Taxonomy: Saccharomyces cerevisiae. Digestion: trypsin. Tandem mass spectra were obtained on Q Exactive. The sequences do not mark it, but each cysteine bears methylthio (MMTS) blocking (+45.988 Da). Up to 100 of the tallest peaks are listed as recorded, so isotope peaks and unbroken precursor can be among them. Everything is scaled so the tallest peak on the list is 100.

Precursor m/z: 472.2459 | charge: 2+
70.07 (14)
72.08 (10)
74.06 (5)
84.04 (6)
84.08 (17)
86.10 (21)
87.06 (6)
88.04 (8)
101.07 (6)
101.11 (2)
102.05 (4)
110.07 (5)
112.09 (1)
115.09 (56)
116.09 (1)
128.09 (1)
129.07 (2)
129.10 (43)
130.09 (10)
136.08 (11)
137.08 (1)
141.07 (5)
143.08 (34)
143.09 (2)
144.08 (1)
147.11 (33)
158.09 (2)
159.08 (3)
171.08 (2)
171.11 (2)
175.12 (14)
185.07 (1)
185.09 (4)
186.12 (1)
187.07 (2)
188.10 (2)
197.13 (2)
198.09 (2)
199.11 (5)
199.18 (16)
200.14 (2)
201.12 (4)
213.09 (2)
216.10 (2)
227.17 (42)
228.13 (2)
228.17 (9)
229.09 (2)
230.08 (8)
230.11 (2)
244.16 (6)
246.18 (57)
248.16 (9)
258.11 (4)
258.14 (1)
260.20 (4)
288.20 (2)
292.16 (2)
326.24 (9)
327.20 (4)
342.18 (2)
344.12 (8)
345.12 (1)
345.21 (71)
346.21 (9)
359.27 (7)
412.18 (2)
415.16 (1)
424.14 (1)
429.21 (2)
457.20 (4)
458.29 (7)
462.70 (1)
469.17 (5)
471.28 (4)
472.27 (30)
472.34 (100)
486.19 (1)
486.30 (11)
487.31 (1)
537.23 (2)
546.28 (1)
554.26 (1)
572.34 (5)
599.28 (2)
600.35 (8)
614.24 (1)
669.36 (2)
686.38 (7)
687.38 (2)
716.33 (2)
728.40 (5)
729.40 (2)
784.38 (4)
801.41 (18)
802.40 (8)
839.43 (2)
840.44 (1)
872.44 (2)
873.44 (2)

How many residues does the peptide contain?
It contains 9 residues.

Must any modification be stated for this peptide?
No, none.

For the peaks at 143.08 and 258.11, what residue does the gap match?
The distance between the peaks is 115.03, which fits the residue mass of aspartate (D), 115.03.

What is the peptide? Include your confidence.
AADNNIPTK, probability 99%

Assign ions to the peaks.
- 147.11: y1 +K
- 248.16: y2 +T
- 345.21: y3 +P
- 458.29: y4 +I
- 572.34: y5 +N
- 686.38: y6 +N
- 801.41: y7 +D
- 872.44: y8 +A
- 143.08: b2 +AA
- 258.11: b3 +D
- 486.19: b5 +NN
- 599.28: b6 +I
- 129.10: y1-H2O
- 130.09: y1-NH3
- 327.20: y3-H2O
- 669.36: y6-NH3
- 784.38: y7-NH3
- 469.17: b5-NH3
- 115.09: a2
- 230.11: a3
- 159.08: internal AD-CO
- 171.11: internal PT-CO
- 187.07: internal AD
- 199.11: internal PT
- 200.14: internal NI-CO
- 228.13: internal NI
- 229.09: internal NN
- 230.08: internal DN
- 342.18: internal NNI
- 344.12: internal DNN
- 457.20: internal DNNI
- 70.07: immonium P
- 74.06: immonium T
- 84.08: immonium K-NH3
- 86.10: immonium L/I
- 87.06: immonium N
- 88.04: immonium D
- 101.11: immonium K
- 116.09: a2 M+1
- 144.08: b2 M+1
- 345.12: internal DNN M+1
- 346.21: y3 M+1
- 687.38: y6 M+1
- 802.40: y7 M+1
- 873.44: y8 M+1